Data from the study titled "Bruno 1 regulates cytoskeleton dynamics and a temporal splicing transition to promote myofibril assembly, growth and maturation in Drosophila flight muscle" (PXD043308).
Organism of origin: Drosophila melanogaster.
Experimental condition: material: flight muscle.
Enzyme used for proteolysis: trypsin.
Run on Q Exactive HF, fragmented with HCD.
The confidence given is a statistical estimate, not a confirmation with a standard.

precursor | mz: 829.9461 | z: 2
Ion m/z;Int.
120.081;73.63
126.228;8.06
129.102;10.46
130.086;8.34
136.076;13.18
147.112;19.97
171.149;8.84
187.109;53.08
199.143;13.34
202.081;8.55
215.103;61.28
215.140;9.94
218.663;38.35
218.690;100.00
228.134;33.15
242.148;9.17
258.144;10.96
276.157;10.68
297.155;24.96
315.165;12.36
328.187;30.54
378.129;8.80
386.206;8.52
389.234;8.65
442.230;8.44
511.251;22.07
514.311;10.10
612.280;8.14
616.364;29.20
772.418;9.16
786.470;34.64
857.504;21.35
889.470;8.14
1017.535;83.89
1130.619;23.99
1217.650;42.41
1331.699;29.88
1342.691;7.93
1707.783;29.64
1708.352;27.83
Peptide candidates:
1. DVINSIC(+57.02)AGLNLIEK, probability 0.99
PTMs: carbamidomethylation on C7
Calculated monoisotopic mass: 1657.8709 Da
Error: +4.1 ppm
Share of listed intensity explained: 62%
Backbone bonds with an ion: 12 of 14
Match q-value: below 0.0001
Peak assignments:
147.112,y1+
276.157,y2+
389.234,y3+
616.364,y5+
786.470,y7+
857.504,y8+
1017.535,y9+
1130.619,y10+
1217.650,y11+
1331.699,y12+
772.418,y14++
215.103,b2+
328.187,b3+
442.230,b4+
129.102,y1-H2O+
130.086,y1-NH3+
258.144,y2-H2O+
511.251,b5-H2O+
187.109,a2+
202.081,int NS
228.134,int IN
242.148,int AGL
297.155,int INS-H2O
315.165,int INS